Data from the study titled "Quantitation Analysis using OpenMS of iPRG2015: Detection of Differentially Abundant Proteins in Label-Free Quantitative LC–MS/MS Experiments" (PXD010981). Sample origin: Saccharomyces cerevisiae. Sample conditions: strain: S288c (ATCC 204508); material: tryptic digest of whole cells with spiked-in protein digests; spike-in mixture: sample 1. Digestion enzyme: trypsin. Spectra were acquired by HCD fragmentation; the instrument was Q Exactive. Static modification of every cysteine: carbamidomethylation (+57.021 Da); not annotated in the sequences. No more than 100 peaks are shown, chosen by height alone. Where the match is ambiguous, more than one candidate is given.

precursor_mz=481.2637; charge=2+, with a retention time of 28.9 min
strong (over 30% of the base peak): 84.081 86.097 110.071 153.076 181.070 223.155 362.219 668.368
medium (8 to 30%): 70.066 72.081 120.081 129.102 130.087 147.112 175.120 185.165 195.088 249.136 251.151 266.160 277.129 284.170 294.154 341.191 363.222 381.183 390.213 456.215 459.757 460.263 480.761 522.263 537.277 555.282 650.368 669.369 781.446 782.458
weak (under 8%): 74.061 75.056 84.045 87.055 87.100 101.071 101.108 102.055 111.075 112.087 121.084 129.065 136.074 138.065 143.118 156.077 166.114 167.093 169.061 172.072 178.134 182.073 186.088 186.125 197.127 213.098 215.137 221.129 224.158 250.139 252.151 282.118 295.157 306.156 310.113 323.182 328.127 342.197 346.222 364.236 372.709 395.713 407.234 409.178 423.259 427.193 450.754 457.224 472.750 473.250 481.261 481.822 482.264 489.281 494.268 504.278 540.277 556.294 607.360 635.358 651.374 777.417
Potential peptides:
1. (+43.01)-HIIVDGHK [highly likely]
PTMs: carbamylation on the N-terminus
Elemental formula: C42H68N14O12
Protein match: Glyceraldehyde-3-phosphate dehydrogenase 2 (TDH2, P00358)
Neutral mass: 960.513 Da
Residues whose order the peaks leave open: none
Identified fragments: 147.11 (y1), 284.17 (y2), 341.19 (y3), 456.22 (y4), 555.28 (y5), 668.37 (y6), 781.45 (y7), 181.07 (b1), 294.15 (b2), 407.23 (b3), 129.10 (y1-18), 130.09 (y1-17), 323.18 (y3-18), 537.28 (y5-18), 153.08 (a1), 266.16 (a2), 472.75 (prec-17^2), 481.26 (prec^2), 167.09 (internal GH-28), 195.09 (internal GH), 310.11 (internal DGH), 409.18 (internal VDGH), 72.08 (immonium V), 84.08 (immonium K-17), 86.10 (immonium L/I), 101.11 (immonium K), 110.07 (immonium H), 87.10 (immonium L/I isotope), 111.08 (immonium H isotope), 182.07 (b1 isotope), 295.16 (b2 isotope), 342.20 (y3 isotope), 473.25 (prec-17^2 isotope), 669.37 (y6 isotope)